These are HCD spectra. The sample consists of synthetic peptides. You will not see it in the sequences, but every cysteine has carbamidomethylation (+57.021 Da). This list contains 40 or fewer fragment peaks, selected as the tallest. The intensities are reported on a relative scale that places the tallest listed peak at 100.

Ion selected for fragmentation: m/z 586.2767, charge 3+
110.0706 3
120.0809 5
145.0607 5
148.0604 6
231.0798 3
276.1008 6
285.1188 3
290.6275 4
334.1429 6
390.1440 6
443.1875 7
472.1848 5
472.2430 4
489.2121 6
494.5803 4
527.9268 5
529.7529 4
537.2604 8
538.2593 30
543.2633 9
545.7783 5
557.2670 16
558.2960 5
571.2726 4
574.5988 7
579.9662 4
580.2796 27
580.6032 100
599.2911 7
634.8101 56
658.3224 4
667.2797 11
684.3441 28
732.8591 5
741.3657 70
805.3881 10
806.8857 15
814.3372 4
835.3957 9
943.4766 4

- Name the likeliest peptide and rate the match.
  - SGMNVARLNFSHGTHE: almost certain

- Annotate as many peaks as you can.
  580.6032 is precursor-NH3^3+, 741.3657 is y13^2+, 634.8101 is y11^2+, 538.2593 is y14^3+, 684.3441 is y12^2+, 580.2796 is precursor-H2O^3+, 557.2670 is y15^3+, 806.8857 is y14^2+, 667.2797 is y6, 805.3881 is b15^2+, 835.3957 is y15^2+, 537.2604 is b10-NH3^2+, 443.1875 is y4, 599.2911 is y10^2+, 489.2121 is b5, 148.0604 is y1, 276.1008 is b3, 334.1429 is y6^2+, 390.1440 is b4, 472.1848 is b5-NH3, 732.8591 is y13-NH3^2+, 545.7783 is b10^2+, 120.0809 is imm. F, 145.0607 is b2, 472.2430 is b9^2+, 494.5803 is y13^3+, 290.6275 is y5^2+, 943.4766 is b9, 285.1188 is y2, 110.0706 is imm. H